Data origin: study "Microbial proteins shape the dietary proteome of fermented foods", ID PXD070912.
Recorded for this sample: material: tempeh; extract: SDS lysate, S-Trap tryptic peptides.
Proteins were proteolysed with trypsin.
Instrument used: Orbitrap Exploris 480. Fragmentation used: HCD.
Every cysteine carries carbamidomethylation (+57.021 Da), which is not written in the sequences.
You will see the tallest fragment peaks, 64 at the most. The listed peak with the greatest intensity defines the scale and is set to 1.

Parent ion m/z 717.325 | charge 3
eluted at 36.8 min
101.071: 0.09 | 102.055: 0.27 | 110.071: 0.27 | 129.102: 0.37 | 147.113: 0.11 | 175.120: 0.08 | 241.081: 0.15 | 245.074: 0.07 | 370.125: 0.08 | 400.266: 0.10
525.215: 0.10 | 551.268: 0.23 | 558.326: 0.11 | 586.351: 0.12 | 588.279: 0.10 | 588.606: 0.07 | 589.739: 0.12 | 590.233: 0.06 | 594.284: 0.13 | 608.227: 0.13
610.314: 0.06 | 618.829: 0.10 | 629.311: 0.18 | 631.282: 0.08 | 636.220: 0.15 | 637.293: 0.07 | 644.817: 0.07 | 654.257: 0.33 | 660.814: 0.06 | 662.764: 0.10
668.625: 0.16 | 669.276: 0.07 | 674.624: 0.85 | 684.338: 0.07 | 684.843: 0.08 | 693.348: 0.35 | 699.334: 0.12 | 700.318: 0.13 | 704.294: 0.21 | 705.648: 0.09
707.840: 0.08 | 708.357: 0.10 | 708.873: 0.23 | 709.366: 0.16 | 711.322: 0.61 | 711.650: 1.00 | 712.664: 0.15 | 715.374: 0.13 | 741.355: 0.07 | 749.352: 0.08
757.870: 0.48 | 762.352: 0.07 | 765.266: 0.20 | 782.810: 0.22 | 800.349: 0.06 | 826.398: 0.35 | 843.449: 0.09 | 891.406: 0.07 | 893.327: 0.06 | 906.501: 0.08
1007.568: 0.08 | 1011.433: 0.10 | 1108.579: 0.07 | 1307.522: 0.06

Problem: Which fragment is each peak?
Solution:
147.113	y1 +K
400.266	y3 +PR
586.351	y4 +W
843.449	y6 +QE
551.268	y8^2 +EE
629.311	y9^2 +R
693.348	y10^2 +Q
757.870	y11^2 +E
826.398	y12^2 +H
594.284	y13^3 +E
637.293	y14^3 +E
241.081	b2 +[Gln->pyro-Glu]-QE
370.125	b3 +E
636.220	b5 +EH
765.266	b6 +E
893.327	b7 +Q
525.215	b8^2 +R
589.739	b9^2 +E
1307.522	b10 +E
654.257	b10^2
782.810	b12^2 +QE
129.102	y1-18
684.338	y10-18^2
684.843	y10-17^2
749.352	y11-17^2
608.227	a5
711.322	p-18^3
711.650	p-17^3
101.071	imm. Q
102.055	imm. E
110.071	imm. H

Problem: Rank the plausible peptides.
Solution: [Gln->pyro-Glu]-QEEEHEQREEQEWPRK
Probability correct: 99%